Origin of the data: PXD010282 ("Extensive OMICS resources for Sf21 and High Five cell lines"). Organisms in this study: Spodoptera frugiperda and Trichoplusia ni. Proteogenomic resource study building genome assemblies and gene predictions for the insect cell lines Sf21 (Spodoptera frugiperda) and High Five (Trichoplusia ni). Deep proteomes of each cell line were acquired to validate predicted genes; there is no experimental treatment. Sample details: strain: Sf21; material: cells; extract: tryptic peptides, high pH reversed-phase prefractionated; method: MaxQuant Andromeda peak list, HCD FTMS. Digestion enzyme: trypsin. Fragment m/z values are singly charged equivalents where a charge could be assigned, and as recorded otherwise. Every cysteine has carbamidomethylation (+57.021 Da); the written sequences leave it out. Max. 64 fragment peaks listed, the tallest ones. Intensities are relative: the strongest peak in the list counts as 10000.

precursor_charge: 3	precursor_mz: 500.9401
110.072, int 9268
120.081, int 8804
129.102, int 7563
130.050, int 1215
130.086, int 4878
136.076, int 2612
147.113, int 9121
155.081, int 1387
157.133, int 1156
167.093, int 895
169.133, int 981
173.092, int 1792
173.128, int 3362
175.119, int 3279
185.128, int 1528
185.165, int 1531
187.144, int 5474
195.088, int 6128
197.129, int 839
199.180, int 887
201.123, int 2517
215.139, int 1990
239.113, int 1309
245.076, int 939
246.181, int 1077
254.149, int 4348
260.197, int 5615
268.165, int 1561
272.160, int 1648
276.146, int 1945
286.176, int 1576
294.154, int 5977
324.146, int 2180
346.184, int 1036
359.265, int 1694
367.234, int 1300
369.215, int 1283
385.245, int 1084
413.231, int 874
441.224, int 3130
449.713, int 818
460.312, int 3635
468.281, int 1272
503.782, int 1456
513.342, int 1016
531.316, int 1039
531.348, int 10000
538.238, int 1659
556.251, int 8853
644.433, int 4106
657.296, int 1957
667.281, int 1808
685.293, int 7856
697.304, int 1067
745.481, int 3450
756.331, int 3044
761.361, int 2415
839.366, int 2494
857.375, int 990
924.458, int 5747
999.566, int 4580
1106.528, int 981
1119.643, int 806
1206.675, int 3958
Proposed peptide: HGVFDEATIATVLK
Estimated probability: 0.99
Calculated monoisotopic mass: 1499.7984 Da | Mass error: +0.1 ppm | Bonds covered: 12 of 13 | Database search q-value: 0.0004 | Neutral mass: 1499.798 Da | Order not fixed by the main ion series: H1-G2
Annotation:
110.072, int 9268 "imm(H)"
120.081, int 8804 "imm(F)"
129.102, int 7563 "y1-H2O"
130.050, int 1215 "unassigned"
130.086, int 4878 "y1-NH3"
136.076, int 2612 "unassigned"
147.113, int 9121 "y1"
155.081, int 1387 "internal AT-H2O"
157.133, int 1156 "internal IA-CO"
167.093, int 895 "a2"
169.133, int 981 "unassigned"
173.092, int 1792 "internal AT"
173.128, int 3362 "internal TV-CO"
175.119, int 3279 "unassigned"
185.128, int 1528 "internal IA"
185.165, int 1531 "unassigned"
187.144, int 5474 "internal TI-CO"
195.088, int 6128 "b2"
197.129, int 839 "internal TI-H2O"
199.180, int 887 "unassigned"
201.123, int 2517 "internal TV"
215.139, int 1990 "internal TI"
239.113, int 1309 "unassigned"
245.076, int 939 "internal DE"
246.181, int 1077 "unassigned"
254.149, int 4348 "internal ATV-H2O"
260.197, int 5615 "y2"
268.165, int 1561 "internal ATI-H2O"
272.160, int 1648 "internal ATV"
276.146, int 1945 "b3-H2O"
286.176, int 1576 "internal ATI"
294.154, int 5977 "b3"
324.146, int 2180 "unassigned"
346.184, int 1036 "unassigned"
359.265, int 1694 "y3"
367.234, int 1300 "unassigned"
369.215, int 1283 "unassigned"
385.245, int 1084 "internal IATV"
413.231, int 874 "a4"
441.224, int 3130 "b4"
449.713, int 818 "unassigned"
460.312, int 3635 "y4"
468.281, int 1272 "unassigned"
503.782, int 1456 "unassigned"
513.342, int 1016 "y5-H2O"
531.316, int 1039 "unassigned"
531.348, int 10000 "y5"
538.238, int 1659 "b5-H2O"
556.251, int 8853 "b5"
644.433, int 4106 "y6"
657.296, int 1957 "a6"
667.281, int 1808 "b6-H2O"
685.293, int 7856 "b6"
697.304, int 1067 "unassigned"
745.481, int 3450 "y7"
756.331, int 3044 "b7"
761.361, int 2415 "unassigned"
839.366, int 2494 "b8-H2O"
857.375, int 990 "b8"
924.458, int 5747 "unassigned"
999.566, int 4580 "unassigned"
1106.528, int 981 "unassigned"
1119.643, int 806 "unassigned"
1206.675, int 3958 "unassigned"